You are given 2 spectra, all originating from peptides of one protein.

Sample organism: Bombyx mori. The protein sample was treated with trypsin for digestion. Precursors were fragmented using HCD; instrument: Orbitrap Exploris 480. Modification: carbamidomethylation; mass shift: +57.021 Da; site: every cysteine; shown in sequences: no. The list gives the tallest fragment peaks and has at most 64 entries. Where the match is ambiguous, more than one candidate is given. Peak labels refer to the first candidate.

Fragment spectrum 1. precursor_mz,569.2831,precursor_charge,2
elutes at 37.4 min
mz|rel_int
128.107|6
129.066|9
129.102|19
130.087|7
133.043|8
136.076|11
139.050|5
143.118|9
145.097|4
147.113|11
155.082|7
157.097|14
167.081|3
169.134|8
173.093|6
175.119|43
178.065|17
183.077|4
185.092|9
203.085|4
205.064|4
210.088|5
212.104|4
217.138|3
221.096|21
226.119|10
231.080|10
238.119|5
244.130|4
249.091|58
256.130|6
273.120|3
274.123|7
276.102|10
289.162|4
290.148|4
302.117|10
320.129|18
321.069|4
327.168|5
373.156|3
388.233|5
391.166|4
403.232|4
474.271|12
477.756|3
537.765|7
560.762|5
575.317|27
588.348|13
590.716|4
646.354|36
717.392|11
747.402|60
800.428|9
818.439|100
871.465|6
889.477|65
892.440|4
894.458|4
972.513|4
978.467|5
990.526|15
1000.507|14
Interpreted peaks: 145.10 (int TA-CO); 155.08 (int TA-H2O); 173.09 (int TA); 175.12 (y1+); 185.09 (b2-CH4SO+); 221.10 (a2+); 226.12 (int TAA-H2O); 231.08 (b2-H2O+); 244.13 (int TAA); 249.09 (b2+); 256.13 (b3-CH4SO+); 273.12 (y2-NH3+); 290.15 (y2+); 302.12 (b3-H2O+); 320.13 (b3+); 327.17 (b4-CH4SO+); 373.16 (b4-H2O+); 391.17 (b4+); 403.23 (y3+); 474.27 (y4+); 575.32 (y5+); 646.35 (y6+); 747.40 (y7+); 800.43 (y8-H2O+); 818.44 (y8+); 871.47 (y9-H2O+); 889.48 (y9+); 972.51 (y10-H2O+); 990.53 (y10+)
Proposed peptides: {"M(ox)TAATATALDR": "secure"}
Probably mixed in: CCTESLVNR, charge 2, m/z 569.75; its peaks: 289.16 (y2+); 321.07 (b2+); 388.23 (y3+); 588.35 (y5+); 717.39 (y6+); 978.47 (y8+)

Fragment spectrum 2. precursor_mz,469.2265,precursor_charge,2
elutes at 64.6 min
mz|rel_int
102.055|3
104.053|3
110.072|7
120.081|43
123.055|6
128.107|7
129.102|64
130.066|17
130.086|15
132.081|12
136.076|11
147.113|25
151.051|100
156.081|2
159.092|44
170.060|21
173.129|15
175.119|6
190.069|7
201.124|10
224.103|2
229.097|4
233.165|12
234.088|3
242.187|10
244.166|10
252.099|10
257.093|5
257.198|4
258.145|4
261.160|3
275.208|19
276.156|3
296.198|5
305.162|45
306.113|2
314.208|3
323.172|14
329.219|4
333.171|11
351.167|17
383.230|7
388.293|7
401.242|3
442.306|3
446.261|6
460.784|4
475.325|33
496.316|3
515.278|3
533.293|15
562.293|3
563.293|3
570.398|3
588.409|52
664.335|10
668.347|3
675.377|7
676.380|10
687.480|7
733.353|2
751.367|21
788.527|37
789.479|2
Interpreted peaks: 102.06 (imm(E)); 104.05 (imm(M)); 129.10 (y1-H2O+); 130.09 (y1-NH3+); 147.11 (y1+); 159.09 (imm(W)); 258.15 (y2-H2O+); 276.16 (y2+); 446.26 (y4+); 515.28 (y5-H2O+); 533.29 (y5+); 664.34 (y6+); 733.35 (y7-H2O+); 751.37 (y7+)
Proposed peptides: {"WSMSLGEK": "secure"}

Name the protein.
Perilipin (692833, Q2F665).

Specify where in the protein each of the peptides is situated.
WSMSLGEK (47-54), MTAATATALDR (129-139).

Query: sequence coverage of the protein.
5% of the sequence (19 out of 373 residues).